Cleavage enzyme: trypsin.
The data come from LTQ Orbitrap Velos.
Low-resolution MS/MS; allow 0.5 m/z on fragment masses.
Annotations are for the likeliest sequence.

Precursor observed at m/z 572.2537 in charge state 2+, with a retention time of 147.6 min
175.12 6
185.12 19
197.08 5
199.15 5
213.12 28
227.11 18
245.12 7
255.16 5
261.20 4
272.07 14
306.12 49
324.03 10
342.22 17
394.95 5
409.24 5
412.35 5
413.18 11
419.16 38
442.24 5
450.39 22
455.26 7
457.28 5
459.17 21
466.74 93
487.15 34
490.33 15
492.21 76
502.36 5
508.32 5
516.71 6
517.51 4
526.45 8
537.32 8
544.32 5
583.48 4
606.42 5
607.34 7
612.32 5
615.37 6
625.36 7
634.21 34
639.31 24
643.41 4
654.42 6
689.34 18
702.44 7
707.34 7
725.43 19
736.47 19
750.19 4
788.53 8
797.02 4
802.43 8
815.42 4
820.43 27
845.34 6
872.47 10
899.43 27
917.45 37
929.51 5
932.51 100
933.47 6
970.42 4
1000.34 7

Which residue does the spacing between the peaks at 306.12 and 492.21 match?
Measured gap 186.09 versus residue mass 186.08: a match to tryptophan (W).

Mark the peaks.
175.12 = y1+ +R | 306.12 = y2+ +M | 492.21 = y3+ +W | 639.31 = y4+ +F | 802.43 = y5+ +Y | 899.43 = y6+ +P | 450.39 = y6++ | 245.12 = b2+ +ED | 342.22 = b3+ +P | 227.11 = b2-H2O+ | 324.03 = b3-H2O+ | 487.15 = b4-H2O+ | 634.21 = b5-H2O+ | 820.43 = b6-H2O+

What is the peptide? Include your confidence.
EDPYFWMR (prob. 0.99)